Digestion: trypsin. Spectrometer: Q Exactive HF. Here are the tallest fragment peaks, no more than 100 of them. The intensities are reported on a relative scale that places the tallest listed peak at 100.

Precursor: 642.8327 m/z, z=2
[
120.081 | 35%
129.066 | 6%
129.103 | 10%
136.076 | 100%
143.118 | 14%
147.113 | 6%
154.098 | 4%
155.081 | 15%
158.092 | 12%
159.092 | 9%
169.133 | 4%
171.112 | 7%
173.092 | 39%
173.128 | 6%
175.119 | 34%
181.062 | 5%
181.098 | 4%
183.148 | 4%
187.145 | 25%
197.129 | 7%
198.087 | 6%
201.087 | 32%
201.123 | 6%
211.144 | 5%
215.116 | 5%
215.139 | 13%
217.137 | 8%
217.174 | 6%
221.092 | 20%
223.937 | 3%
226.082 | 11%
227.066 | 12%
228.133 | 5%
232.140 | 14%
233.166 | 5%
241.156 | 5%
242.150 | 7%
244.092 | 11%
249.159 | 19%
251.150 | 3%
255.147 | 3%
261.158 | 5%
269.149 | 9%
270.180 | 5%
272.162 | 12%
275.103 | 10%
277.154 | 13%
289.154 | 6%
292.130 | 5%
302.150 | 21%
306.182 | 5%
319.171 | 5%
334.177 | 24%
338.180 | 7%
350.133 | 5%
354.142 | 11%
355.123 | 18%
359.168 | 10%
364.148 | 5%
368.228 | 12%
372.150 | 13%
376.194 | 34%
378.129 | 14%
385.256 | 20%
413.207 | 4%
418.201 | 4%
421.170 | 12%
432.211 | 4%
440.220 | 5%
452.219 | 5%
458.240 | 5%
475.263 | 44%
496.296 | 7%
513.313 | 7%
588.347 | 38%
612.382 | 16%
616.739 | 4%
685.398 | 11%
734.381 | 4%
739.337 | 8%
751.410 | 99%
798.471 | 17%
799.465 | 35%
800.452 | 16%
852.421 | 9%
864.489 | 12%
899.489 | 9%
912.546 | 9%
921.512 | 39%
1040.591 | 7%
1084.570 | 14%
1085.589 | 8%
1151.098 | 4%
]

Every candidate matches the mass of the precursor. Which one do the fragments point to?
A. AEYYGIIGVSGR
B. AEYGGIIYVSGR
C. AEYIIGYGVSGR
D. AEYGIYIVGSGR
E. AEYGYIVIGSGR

Answer: D
Number of matched b and y ions: 9 for A, 9 for B, 8 for C, 13 for D and 11 for E.

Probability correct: 0.99
Peak identities: 175.12 (y1) | 232.14 (y2) | 319.17 (y3) | 376.19 (y4) | 475.26 (y5) | 588.35 (y6) | 751.41 (y7) | 864.49 (y8) | 921.51 (y9) | 1084.57 (y10) | 201.09 (b2) | 364.15 (b3) | 421.17 (b4) | 158.09 (y1-NH3) | 215.12 (y2-NH3) | 302.15 (y3-NH3) | 359.17 (y4-NH3) | 458.24 (y5-NH3) | 734.38 (y7-NH3) | 173.09 (a2) | 143.12 (GI-CO internal) | 171.11 (GI internal) | 221.09 (YG internal) | 249.16 (IY-CO internal) | 270.18 (IVG internal) | 277.15 (IY internal) | 334.18 (YGI internal) | 350.13 (EYG internal) | 136.08 (imm Y)